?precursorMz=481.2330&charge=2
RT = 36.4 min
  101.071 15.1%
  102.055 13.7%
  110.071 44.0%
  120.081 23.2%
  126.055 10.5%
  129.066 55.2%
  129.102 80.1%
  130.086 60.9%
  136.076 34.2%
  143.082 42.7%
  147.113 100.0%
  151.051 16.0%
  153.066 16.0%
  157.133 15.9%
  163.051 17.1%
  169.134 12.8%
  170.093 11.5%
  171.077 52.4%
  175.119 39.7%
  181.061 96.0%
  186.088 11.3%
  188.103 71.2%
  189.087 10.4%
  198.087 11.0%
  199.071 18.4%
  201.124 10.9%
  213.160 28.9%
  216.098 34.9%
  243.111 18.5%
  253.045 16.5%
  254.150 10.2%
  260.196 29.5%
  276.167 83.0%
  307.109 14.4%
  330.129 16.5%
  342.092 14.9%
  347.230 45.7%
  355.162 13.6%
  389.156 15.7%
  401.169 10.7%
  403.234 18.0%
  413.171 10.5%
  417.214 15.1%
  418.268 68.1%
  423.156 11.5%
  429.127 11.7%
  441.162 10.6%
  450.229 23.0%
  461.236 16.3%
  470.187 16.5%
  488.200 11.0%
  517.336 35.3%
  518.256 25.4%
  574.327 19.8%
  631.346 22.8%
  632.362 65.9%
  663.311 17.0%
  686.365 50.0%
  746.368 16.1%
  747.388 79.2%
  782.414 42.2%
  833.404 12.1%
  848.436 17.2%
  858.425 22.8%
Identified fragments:
ion	m/z
y1 +R	175.119
y3 +VE	403.234
y4 +D	518.256
y5 +L	631.346
y6 +D	746.368
y7 +S	833.404
b2 +AG	129.066
b3 +S	216.098
b3-18	198.087
a2	101.071
a3	188.103
E immonium	102.055
Proposed peptides:
1) AGSDLDVER	very high, 99%
Monoisotopic mass: 960.4512 Da
Precursor error: +0.2 ppm
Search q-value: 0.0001
Neutral mass: 960.451 Da

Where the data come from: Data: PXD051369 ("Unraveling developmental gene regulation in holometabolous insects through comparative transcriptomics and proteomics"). The sample is from Bombyx mori. The peptides come from proteins digested with trypsin. Instrument: Orbitrap Exploris 480 (fragmentation by HCD).